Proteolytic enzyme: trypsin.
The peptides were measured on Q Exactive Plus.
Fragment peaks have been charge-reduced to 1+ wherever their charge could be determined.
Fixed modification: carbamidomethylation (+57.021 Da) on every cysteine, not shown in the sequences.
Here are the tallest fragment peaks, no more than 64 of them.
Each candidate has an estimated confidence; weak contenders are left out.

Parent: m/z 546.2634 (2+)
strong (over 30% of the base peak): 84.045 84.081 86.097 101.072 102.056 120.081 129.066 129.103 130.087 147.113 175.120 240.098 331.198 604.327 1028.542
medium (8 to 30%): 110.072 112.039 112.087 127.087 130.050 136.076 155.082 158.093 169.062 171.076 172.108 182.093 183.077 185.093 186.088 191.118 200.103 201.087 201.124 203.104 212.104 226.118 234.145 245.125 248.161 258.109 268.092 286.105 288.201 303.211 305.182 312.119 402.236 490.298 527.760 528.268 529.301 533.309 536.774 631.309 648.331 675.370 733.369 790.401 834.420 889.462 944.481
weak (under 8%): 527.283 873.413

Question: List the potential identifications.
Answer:
* [Acetyl]-SQTETTAPSK 99%

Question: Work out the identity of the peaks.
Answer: 84.045 (imm(E-H2O)) | 84.081 (imm(K-NH3)) | 101.072 (imm(Q)) | 102.056 (a1+) | 129.103 (y1-H2O+) | 130.050 (b1+) | 130.087 (y1-NH3+) | 147.113 (y1+) | 234.145 (y2+) | 240.098 (b2-H2O+) | 258.109 (b2+) | 331.198 (y3+) | 402.236 (y4+) | 604.327 (y6+) | 733.369 (y7+) | 834.420 (y8+) | 944.481 (y9-H2O+)

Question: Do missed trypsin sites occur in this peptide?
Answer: None.

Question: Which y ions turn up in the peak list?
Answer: y1, y2, y3, y4, y6, y7 and y8.

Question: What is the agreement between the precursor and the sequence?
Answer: Expected m/z 546.2644; deviation -1.8 ppm.

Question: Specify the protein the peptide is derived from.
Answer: Phosphotransferase RcsD (rcsD, A0ABD0BS54), residues 2 to 11; number of other genes with the same peptide: 2.